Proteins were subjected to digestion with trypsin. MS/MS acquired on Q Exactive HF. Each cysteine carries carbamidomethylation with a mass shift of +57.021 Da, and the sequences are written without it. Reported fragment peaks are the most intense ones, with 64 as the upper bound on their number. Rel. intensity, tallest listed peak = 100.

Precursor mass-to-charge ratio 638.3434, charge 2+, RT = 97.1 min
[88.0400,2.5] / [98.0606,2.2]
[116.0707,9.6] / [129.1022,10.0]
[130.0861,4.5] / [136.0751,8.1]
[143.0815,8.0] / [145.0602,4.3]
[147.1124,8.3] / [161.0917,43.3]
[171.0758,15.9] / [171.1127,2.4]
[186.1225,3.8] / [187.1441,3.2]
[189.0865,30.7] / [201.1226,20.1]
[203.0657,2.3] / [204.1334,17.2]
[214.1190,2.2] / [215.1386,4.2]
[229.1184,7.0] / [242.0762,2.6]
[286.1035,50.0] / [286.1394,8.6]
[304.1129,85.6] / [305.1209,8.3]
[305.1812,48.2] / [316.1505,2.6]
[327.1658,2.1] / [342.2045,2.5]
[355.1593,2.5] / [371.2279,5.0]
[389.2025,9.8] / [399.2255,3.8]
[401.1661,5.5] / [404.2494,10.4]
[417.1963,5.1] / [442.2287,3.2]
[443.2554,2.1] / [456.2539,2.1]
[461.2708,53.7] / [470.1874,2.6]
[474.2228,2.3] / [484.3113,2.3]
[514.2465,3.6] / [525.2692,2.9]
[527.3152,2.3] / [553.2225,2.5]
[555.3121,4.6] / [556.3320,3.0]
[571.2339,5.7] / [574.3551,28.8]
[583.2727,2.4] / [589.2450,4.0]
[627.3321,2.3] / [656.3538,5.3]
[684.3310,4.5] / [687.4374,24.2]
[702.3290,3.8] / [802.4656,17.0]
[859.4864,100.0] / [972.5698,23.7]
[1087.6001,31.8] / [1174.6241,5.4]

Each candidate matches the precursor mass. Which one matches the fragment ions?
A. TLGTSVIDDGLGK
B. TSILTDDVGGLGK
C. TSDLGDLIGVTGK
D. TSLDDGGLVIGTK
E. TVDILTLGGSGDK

TSDLGDLIGVTGK (C). Number of matched b and y ions: 4 for A, 5 for B, 18 for C, 9 for D and 4 for E.

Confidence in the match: 0.99
Explained peaks: 147.1124 = y1 | 204.1334 = y2 | 305.1812 = y3 | 404.2494 = y4 | 461.2708 = y5 | 574.3551 = y6 | 687.4374 = y7 | 802.4656 = y8 | 859.4864 = y9 | 972.5698 = y10 | 1087.6001 = y11 | 1174.6241 = y12 | 189.0865 = b2 | 304.1129 = b3 | 417.1963 = b4 | 474.2228 = b5 | 589.2450 = b6 | 702.3290 = b7 | 129.1022 = y1-H2O | 130.0861 = y1-NH3 | 186.1225 = y2-H2O | 443.2554 = y5-H2O | 171.0758 = b2-H2O | 286.1035 = b3-H2O | 571.2339 = b6-H2O | 161.0917 = a2 | 389.2025 = a4 | 171.1127 = int(LG) | 201.1226 = int(VT) | 203.0657 = int(SD) | 229.1184 = int(DL) | 286.1394 = int(DLG) | 316.1505 = int(SDL) | 342.2045 = int(DLI) | 371.2279 = int(IGVT) | 399.2255 = int(LGDL) | 401.1661 = int(DLGD) | 88.0400 = D immonium